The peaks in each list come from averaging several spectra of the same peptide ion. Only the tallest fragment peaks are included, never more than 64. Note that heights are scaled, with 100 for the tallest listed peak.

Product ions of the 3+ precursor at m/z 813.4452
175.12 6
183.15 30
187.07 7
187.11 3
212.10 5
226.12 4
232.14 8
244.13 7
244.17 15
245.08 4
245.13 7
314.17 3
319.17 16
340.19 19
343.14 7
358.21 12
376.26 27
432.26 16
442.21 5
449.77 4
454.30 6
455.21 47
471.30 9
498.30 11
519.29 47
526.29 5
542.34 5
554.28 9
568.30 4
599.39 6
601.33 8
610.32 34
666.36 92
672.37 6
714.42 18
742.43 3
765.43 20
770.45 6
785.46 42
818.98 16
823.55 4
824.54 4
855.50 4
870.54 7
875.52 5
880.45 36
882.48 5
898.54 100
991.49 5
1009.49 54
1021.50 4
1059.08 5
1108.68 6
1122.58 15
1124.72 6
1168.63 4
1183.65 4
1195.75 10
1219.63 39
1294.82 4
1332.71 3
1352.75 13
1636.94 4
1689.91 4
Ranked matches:
  GESTEALLPNMVATSLAK(+58.01)LPIPK (possible, 60%)
Interpreted peaks: 244.17: y2, 454.30: y4, 824.54: y7, 187.07: b2, 1108.68: y10-NH3, 880.45: b9-H2O

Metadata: The sample was prepared from Escherichia coli. Fragmentation method: HCD.